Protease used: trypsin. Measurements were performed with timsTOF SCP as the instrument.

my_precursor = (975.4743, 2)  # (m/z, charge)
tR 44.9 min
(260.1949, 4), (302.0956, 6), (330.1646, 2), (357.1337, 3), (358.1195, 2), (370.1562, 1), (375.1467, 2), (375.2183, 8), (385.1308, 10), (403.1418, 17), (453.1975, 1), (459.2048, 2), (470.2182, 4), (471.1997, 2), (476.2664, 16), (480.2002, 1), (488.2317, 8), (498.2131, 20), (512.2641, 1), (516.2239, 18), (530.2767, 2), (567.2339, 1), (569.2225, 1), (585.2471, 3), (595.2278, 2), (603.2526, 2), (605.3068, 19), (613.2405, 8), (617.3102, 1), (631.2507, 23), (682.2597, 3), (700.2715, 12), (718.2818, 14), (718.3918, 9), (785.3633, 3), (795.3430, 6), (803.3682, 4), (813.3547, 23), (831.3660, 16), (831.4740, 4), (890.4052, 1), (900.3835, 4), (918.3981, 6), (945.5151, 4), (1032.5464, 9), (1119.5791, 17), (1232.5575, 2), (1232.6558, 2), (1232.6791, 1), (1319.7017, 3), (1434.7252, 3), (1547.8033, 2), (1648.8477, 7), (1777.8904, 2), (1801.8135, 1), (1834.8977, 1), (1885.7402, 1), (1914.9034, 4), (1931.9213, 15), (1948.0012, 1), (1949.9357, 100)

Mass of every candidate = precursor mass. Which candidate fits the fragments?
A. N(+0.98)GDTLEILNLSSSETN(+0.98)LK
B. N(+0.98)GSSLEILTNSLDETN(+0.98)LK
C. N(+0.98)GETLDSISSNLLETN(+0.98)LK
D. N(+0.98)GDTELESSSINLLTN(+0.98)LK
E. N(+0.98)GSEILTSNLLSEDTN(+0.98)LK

Option: C; peptide: N(+0.98)GETLDSISSNLLETN(+0.98)LK.

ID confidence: near certain
Fragment assignments: 1949.94 [parent], 631.25 [b6], 813.35 [b8-H2O], 498.21 [b5-H2O], 605.31 [y5], 516.22 [b5], 1119.58 [y10], 403.14 [b4], 476.27 [y4], 831.37 [b8], 718.28 [b7], 700.27 [b7-H2O], 385.13 [b4-H2O], 718.39 [y6], 1032.55 [y9], 488.23 [a5], 375.22 [y3], 613.24 [b6-H2O], 1648.85 [y15], 918.40 [b9], 302.10 [b3], 945.52 [y8], 831.47 [y7], 803.37 [a8], 260.19 [y2], 900.38 [b9-H2O], 1434.73 [y13], 1319.70 [y12], 1232.66 [y11], 459.20 [int. ETLD], 1777.89 [y16], 375.15 [a4], 603.25 [a6], 1232.56 [b12], 1547.80 [y14], 330.16 [int. TLD], 1834.90 [y17], 890.41 [a9]